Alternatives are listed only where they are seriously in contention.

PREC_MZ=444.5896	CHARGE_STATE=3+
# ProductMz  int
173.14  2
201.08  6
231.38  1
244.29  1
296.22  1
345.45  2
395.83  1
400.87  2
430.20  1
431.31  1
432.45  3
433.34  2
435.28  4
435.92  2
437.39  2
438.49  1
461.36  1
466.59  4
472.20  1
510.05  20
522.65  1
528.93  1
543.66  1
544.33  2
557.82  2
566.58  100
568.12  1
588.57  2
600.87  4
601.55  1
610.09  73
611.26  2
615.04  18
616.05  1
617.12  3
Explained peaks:
566.58 y10++
610.09 y11++
510.05 y9++
201.08 b2
600.87 y11-H2O++
466.59 y8++
173.14 a2
Top hit: ISLSLELDTGRK - 0.98
Modifications: none; Chemical formula: C57H102N16O20; Explained intensity: 77%; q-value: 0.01; Precursor neutral mass: 1330.747 Da; Order not fixed by the main ion series: L5-K12

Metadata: Organisms in this study: Bathymodiolus thermophilus and Bathymodiolus azoricus. The sample: material: gill tissue. Proteins were subjected to digestion with trypsin. Fragment masses are of low resolution, good to about 0.5 m/z.